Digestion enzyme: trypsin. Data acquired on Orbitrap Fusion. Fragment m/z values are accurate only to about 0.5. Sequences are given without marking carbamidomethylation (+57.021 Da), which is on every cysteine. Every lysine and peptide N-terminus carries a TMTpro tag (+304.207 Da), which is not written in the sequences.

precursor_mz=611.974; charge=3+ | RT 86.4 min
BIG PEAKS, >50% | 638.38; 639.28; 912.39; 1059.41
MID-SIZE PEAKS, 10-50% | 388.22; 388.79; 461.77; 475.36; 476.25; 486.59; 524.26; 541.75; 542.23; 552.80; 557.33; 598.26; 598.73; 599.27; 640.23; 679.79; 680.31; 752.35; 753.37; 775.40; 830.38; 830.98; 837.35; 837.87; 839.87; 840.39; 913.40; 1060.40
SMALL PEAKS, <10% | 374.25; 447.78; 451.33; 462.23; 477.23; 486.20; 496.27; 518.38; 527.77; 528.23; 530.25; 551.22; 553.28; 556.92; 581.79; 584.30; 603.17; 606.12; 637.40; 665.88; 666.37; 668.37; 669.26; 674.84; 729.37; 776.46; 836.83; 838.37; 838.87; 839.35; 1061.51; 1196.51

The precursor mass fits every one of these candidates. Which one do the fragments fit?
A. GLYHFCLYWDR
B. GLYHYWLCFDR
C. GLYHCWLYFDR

It is A, GLYHFCLYWDR.

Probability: 99%
Assigned peaks: b4^2+ (388.22), b5^2+ (461.77), b2 (475.36), y3 (476.25), y3 isotope (477.23), y7^2+ (530.25), b6^2+ (541.75), b7^2+ (598.26), b3 (638.38), y4 (639.28), y4 isotope (640.23), b8^2+ (679.79), y5 (752.35), y5 isotope (753.37), b4 (775.40), b4 isotope (776.46), b10^2+ (830.38), y6 (912.39), y6 isotope (913.40), y7 (1059.41), y7 isotope (1060.40), y8 (1196.51)